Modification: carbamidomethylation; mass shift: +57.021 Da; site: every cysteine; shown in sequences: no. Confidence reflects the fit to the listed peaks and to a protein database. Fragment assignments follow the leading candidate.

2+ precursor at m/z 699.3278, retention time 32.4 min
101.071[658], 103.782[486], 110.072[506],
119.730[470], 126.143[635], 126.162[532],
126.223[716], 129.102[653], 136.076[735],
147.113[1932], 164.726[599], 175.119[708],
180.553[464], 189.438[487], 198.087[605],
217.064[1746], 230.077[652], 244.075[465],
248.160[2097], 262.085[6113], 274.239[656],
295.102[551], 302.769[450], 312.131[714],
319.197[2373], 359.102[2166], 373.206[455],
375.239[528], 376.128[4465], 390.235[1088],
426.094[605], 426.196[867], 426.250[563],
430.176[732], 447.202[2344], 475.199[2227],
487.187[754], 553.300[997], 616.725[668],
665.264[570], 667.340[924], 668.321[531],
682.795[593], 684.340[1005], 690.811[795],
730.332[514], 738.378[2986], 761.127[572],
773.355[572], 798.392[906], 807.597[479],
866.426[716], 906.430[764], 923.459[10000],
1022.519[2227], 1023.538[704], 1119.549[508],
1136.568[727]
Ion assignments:
y1+	147.113
y2+	248.160
y3+	319.197
y4+	390.235
y5+	553.300
y6+	667.340
y7+	738.378
y9+	923.459
y10+	1022.519
y11+	1136.568
b2+	262.085
b3+	376.128
b4+	475.199
y1-H2O+	129.102
y4-NH3+	373.206
y9-NH3+	906.430
y11-NH3+	1119.549
b2-CH4SO+	198.087
b2-H2O+	244.075
b3-CH4SO+	312.131
b3-NH3+	359.102
a4+	447.202
precursor-NH3++	690.811
Imm-Q	101.071
Imm-Y	136.076
Peptide: M[Oxidation]NNVGQANYAATK (0.99)
Molecular formula: C57H92N18O21S
Precursor error: +0.4 ppm
Precursor neutral mass: 1396.641 Da

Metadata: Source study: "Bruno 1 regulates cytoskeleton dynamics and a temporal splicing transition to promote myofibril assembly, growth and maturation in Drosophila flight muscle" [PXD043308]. The sample was taken from Drosophila melanogaster. Recorded for this sample: material: flight muscle. The digesting enzyme was trypsin. Acquired on Q Exactive HF with HCD.